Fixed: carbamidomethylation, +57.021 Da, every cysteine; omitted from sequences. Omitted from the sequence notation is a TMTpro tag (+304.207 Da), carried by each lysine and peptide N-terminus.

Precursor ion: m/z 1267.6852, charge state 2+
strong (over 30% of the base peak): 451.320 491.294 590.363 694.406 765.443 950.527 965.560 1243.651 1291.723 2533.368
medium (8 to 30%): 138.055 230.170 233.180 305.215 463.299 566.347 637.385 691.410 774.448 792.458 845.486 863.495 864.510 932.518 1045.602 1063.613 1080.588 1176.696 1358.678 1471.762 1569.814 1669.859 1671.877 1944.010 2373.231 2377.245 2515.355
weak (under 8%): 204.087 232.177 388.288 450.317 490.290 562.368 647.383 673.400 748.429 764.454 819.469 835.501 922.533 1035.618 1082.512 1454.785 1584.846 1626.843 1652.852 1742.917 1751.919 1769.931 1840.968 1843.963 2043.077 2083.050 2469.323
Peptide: WVTTASLLDYDTVAGADK, 99%
Mods: only the fixed ones; Matched intensity: 78%; Observed mass: 2533.356 Da
Annotated peaks: 305.215 -> cleaved tag | 451.320 -> y1 | 463.299 -> a1 | 491.294 -> b1 | 562.368 -> a2 | 566.347 -> y2 | 590.363 -> b2 | 637.385 -> y3 | 673.400 -> b3-H2O | 691.410 -> b3 | 694.406 -> y4 | 765.443 -> y5 | 774.448 -> b4-H2O | 792.458 -> b4 | 835.501 -> a5 | 845.486 -> b5-H2O | 863.495 -> b5 | 864.510 -> y6 | 922.533 -> a6 | 932.518 -> b6-H2O | 950.527 -> b6 | 965.560 -> y7 | 1035.618 -> a7 | 1045.602 -> b7-H2O | 1063.613 -> b7 | 1080.588 -> y8 | 1176.696 -> b8 | 1243.651 -> y9 | 1291.723 -> b9 | 1358.678 -> y10 | 1454.785 -> b10 | 1471.762 -> y11 | 1569.814 -> b11 | 1584.846 -> y12 | 1652.852 -> b12-H2O | 1671.877 -> y13 | 1742.917 -> y14 | 1751.919 -> b13-H2O | 1769.931 -> b13 | 1840.968 -> b14 | 1843.963 -> y15

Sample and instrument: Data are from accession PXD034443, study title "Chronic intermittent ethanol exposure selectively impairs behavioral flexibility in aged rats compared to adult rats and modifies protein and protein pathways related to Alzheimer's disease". This sample is of Rattus norvegicus origin. Experimental condition: material: hippocampus; time: aged (70 weeks old at start); tmt mix: ethanol gavage and water gavage rats; fraction: 7. Protein cleavage by trypsin. Note that the instrument was Q Exactive HF.